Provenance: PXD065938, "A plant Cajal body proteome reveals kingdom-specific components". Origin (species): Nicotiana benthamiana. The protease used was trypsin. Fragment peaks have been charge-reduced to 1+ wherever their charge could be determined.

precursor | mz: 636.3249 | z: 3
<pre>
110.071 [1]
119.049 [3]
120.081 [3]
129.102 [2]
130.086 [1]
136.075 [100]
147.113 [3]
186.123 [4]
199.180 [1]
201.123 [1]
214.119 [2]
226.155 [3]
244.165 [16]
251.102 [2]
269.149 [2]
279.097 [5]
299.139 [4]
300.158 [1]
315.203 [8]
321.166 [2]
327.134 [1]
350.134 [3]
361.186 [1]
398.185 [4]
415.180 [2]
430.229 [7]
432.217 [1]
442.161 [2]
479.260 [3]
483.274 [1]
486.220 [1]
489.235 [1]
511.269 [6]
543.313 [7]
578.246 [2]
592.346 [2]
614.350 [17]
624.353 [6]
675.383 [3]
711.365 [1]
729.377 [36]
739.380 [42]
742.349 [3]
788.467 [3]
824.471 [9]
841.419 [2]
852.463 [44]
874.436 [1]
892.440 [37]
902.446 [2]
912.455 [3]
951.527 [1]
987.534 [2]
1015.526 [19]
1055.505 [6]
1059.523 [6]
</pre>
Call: M[+15.9949]LHLIDIYYDALDAPK
Match confidence: 99%
Calculated mass: 1905.9546 Da
Precursor error: -0.9 ppm
Explained intensity: 91%
Backbone bonds with an ion: 13 of 15
Measured neutral mass: 1905.953 Da
Residues the ladder does not order: M1-H3
Labelled peaks:
- y1, 147.113
- y2, 244.165
- y3, 315.203
- y4, 430.229
- y5, 543.313
- y6, 614.350
- y7, 729.377
- y8, 892.440
- y9, 1055.505
- b3, 398.185
- b4, 511.269
- b5, 624.353
- b6, 739.380
- b7, 852.463
- b8, 1015.526
- y1-H2O, 129.102
- y1-NH3, 130.086
- y2-H2O, 226.155
- y7-H2O, 711.365
- y8-H2O, 874.436
- b6-CH4SO, 675.383
- b6-H2O^2, 361.186
- b7-CH4SO, 788.467
- b8-CH4SO, 951.527
- a4, 483.274
- a7, 824.471
- a8, 987.534
- int. YD-CO, 251.102
- int. YD, 279.097
- int. YY-CO, 299.139
- int. DAL, 300.158
- int. YY, 327.134
- int. YDA, 350.134
- int. DALD, 415.180
- int. YYD, 442.161
- int. HLID, 479.260
- immonium H, 110.071
- immonium Y, 136.075